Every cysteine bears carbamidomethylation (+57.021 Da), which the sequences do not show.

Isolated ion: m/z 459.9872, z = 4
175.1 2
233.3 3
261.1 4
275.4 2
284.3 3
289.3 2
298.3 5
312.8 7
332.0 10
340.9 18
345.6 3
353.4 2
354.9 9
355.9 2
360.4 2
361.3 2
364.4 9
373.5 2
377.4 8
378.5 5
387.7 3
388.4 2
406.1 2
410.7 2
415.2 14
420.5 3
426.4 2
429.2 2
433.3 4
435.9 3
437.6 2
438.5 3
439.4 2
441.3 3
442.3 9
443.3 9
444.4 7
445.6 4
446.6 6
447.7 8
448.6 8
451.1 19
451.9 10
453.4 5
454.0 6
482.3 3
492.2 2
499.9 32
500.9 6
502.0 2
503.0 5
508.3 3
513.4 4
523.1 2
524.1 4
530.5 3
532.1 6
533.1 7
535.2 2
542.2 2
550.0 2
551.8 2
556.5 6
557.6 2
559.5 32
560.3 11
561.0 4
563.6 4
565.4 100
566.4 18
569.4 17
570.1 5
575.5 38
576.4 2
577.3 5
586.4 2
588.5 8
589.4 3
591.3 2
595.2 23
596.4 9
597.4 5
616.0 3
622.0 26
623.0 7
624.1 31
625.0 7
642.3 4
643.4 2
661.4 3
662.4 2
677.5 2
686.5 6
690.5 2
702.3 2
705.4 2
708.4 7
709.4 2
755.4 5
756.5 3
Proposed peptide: IGHASEIMSHLQSGLEK
Reliability: very strong, 99%
Other contenders: none in contention
Mods: none
Molecular formula: C78H129N23O26S
Intensity explained: 37%
Backbone bonds with an ion: 5 of 16
Annotation: 354.9 b7++, 377.4 y10+++, 415.2 y11+++, 499.9 y9++, 565.4 y10++, 575.5 y16+++, 595.2 b6+, 596.4 b6+ 13C, 622.0 y11++, 661.4 y6+, 708.4 b7+, 709.4 b7+ 13C

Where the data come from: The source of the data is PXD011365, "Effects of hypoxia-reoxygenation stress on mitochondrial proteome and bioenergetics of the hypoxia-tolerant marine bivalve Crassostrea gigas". Organism(s): Magallana gigas. Recorded for this sample: material: gill mitochondria; extract: phosphoprotein-enriched mitochondrial proteins. Protease for the digest: trypsin. The fragment scans are low resolution (about ±0.5 m/z).